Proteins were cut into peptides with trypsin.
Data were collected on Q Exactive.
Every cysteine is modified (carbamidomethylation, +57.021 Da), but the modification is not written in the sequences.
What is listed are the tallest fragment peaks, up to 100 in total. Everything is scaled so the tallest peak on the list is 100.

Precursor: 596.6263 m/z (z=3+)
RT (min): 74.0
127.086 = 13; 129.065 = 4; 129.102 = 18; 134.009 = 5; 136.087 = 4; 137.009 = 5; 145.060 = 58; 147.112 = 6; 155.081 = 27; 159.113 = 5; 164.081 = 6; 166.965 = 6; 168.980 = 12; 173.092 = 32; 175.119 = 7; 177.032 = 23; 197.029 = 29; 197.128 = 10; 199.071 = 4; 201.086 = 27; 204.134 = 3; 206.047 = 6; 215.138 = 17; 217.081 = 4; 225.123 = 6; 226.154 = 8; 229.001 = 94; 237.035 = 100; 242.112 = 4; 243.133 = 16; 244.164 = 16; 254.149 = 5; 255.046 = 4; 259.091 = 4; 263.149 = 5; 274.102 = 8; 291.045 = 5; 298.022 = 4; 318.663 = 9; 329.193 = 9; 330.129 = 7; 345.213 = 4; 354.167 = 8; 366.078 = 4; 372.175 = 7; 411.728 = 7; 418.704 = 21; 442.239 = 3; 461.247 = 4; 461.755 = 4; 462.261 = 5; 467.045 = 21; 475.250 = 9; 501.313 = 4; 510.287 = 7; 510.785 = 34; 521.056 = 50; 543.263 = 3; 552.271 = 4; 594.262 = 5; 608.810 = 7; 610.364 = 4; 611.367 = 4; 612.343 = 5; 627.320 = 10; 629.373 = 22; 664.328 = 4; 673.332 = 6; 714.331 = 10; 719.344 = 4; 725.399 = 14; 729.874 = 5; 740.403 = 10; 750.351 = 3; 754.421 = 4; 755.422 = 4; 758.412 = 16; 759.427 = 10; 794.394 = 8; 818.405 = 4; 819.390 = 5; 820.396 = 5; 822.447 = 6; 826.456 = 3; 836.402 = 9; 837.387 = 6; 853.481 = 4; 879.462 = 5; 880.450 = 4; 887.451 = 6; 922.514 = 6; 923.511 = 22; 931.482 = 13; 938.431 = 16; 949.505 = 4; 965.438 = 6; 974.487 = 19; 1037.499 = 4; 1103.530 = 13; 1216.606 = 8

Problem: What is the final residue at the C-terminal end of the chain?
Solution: It is lysine (K).

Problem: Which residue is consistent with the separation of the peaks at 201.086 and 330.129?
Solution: A residue mass of 129.043, that of glutamate (E), matches the observed gap of 129.043.

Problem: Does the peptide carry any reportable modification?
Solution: No, none.

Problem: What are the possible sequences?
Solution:
1. AEELELESEEGATRPK (99%)

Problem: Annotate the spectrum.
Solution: 129.102 -> y1-H2O, 147.112 -> y1, 173.092 -> a2, 201.086 -> b2, 226.154 -> y2-H2O, 244.164 -> y2, 329.193 -> ATR internal, 330.129 -> b3, 354.167 -> EEL-H2O internal, 372.175 -> EEL internal, 501.313 -> y4, 543.263 -> y10-H2O++, 552.271 -> y10++, 608.810 -> y11++, 612.343 -> y6-NH3, 629.373 -> y6, 664.328 -> y12-H2O++, 673.332 -> y12++, 729.874 -> y13++, 740.403 -> y7-H2O, 758.412 -> y7, 794.394 -> y14++, 887.451 -> y8, 974.487 -> y9, 1103.530 -> y10, 1216.606 -> y11

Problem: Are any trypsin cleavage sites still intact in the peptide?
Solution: It has none.

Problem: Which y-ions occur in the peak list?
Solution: y1, y2, y4, y6, y7, y8, y9, y10, y11, y12, y13 and y14.

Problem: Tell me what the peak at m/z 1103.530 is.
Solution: What appears at m/z 1103.530 is y10, namely the last 10 residues (ESEEGATRPK), charge 1+.